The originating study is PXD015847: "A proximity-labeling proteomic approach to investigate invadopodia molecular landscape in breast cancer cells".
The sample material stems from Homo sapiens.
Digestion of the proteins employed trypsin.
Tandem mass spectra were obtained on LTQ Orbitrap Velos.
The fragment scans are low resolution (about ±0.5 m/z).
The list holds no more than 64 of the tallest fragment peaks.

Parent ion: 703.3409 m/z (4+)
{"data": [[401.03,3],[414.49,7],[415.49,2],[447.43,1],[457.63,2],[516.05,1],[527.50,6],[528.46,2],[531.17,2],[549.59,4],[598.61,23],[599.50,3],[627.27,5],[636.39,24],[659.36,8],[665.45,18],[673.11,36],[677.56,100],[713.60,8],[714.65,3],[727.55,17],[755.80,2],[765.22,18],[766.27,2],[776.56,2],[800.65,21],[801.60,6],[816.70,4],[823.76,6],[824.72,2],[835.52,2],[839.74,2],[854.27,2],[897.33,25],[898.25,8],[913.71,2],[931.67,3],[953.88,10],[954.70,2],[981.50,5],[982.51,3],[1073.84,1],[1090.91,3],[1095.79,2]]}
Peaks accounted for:
y4 414.49
y5 527.50
y6 598.61
y7 713.60
y8 800.65
y8²⁺ 401.03
y9 913.71
y4 iso1 415.49
y5 iso1 528.46
y6 iso1 599.50
y7 iso1 714.65
y8 iso1 801.60
Proposed peptide: GSDPSTHQRPPSEM[Carbamidomethyl]ADFLSDAIPGLK [15%]; GSDPSTH[Carbamidomethyl]QRPPSEMADFLSDAIPGLK [5%]; [Carbamidomethyl]-GSDPSTHQRPPSEMADFLSDAIPGLK [5%]
The site of the modification is ambiguous.
Measured neutral mass: 2809.334 Da